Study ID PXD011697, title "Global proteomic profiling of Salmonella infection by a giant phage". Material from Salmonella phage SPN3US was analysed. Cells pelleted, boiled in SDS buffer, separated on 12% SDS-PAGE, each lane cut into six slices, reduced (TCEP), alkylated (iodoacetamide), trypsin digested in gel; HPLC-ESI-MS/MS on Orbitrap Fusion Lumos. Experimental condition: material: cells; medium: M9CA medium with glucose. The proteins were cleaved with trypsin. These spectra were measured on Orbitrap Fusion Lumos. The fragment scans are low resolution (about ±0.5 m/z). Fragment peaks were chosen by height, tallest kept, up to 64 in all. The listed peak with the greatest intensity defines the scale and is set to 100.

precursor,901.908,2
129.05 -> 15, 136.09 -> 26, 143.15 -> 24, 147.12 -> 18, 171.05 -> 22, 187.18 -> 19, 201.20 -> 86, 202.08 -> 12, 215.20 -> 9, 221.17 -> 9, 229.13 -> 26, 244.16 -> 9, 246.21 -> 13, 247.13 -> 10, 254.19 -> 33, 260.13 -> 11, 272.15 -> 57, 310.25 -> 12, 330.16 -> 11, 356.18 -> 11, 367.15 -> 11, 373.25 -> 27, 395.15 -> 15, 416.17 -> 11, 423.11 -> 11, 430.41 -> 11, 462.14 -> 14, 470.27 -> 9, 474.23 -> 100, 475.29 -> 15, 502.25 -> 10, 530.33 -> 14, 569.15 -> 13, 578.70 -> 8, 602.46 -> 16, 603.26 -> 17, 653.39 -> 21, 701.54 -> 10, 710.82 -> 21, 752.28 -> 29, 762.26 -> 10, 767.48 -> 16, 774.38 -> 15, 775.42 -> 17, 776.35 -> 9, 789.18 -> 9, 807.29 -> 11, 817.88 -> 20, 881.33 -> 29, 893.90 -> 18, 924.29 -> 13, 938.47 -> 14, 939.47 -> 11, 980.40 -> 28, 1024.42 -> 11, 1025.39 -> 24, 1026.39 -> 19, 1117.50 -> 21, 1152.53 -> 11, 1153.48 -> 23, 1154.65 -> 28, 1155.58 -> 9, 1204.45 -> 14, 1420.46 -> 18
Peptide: DISNGYGASYGDQ[Deamidated]DIVK (moderate); alternatively DISN[Deamidated]GYGASYGDQDIVK (very low)
These differ only in where the modification sits.
Identified fragments (first sequence):
129.05 -> 15 [y1-H2O], 136.09 -> 26 [immonium Y], 143.15 -> 24 [none], 147.12 -> 18 [y1], 171.05 -> 22 [none], 187.18 -> 19 [none], 201.20 -> 86 [a2], 202.08 -> 12 [none], 215.20 -> 9 [none], 221.17 -> 9 [none], 229.13 -> 26 [b2], 244.16 -> 9 [none], 246.21 -> 13 [y2], 247.13 -> 10 [none], 254.19 -> 33 [none], 260.13 -> 11 [none], 272.15 -> 57 [none], 310.25 -> 12 [none], 330.16 -> 11 [none], 356.18 -> 11 [none], 367.15 -> 11 [none], 373.25 -> 27 [none], 395.15 -> 15 [none], 416.17 -> 11 [none], 423.11 -> 11 [none], 430.41 -> 11 [none], 462.14 -> 14 [none], 470.27 -> 9 [none], 474.23 -> 100 [y4], 475.29 -> 15 [y4 iso1], 502.25 -> 10 [none], 530.33 -> 14 [none], 569.15 -> 13 [none], 578.70 -> 8 [none], 602.46 -> 16 [none], 603.26 -> 17 [y5], 653.39 -> 21 [none], 701.54 -> 10 [none], 710.82 -> 21 [none], 752.28 -> 29 [none], 762.26 -> 10 [none], 767.48 -> 16 [none], 774.38 -> 15 [none], 775.42 -> 17 [y7], 776.35 -> 9 [y7 iso1], 789.18 -> 9 [none], 807.29 -> 11 [none], 817.88 -> 20 [none], 881.33 -> 29 [none], 893.90 -> 18 [none], 924.29 -> 13 [none], 938.47 -> 14 [y8], 939.47 -> 11 [none], 980.40 -> 28 [none], 1024.42 -> 11 [none], 1025.39 -> 24 [y9], 1026.39 -> 19 [y9 iso1], 1117.50 -> 21 [none], 1152.53 -> 11 [none], 1153.48 -> 23 [y11], 1154.65 -> 28 [none], 1155.58 -> 9 [none], 1204.45 -> 14 [none], 1420.46 -> 18 [none]